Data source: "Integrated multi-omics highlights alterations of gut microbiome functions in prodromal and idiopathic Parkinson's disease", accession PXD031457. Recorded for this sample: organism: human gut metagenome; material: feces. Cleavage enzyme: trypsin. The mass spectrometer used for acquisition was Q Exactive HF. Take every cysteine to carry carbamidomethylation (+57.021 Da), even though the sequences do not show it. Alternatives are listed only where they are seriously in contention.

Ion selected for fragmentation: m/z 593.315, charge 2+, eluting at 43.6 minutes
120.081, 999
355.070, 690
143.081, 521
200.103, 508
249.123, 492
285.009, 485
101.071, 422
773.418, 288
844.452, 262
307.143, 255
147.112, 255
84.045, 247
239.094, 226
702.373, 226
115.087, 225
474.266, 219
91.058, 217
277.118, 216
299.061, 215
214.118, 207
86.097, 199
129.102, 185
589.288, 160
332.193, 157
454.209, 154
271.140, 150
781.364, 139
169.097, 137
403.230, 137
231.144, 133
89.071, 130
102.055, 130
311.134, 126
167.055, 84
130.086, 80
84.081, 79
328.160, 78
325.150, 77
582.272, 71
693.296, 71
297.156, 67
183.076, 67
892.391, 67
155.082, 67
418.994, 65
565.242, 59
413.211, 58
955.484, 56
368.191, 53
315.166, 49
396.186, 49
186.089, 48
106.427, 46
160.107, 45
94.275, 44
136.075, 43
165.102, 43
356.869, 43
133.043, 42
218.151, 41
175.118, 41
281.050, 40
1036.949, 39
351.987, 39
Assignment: AAAQAALDAANAK (prob. 0.99)
Chemical formula: C49H84N16O18 | Calculated monoisotopic mass: 1184.6149 Da | Bond coverage: 11 of 12 | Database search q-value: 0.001
Peaks accounted for:
b2 143.081
imm(Q) 101.071
y8 773.418
y9 844.452
y1 147.112
imm(Q-NH3) 84.045
y7 702.373
a2 115.087
y5 474.266
b3 214.118
imm(L/I) 86.097
y1-H2O 129.102
y6 589.288
y3 332.193
internal AAQ 271.140
y4 403.230
y1-NH3 130.086
imm(K-NH3) 84.081
internal AANA 328.160
b4-NH3 325.150
b5 413.211
y10-NH3 955.484
y3-NH3 315.166
b5-NH3 396.186
y2 218.151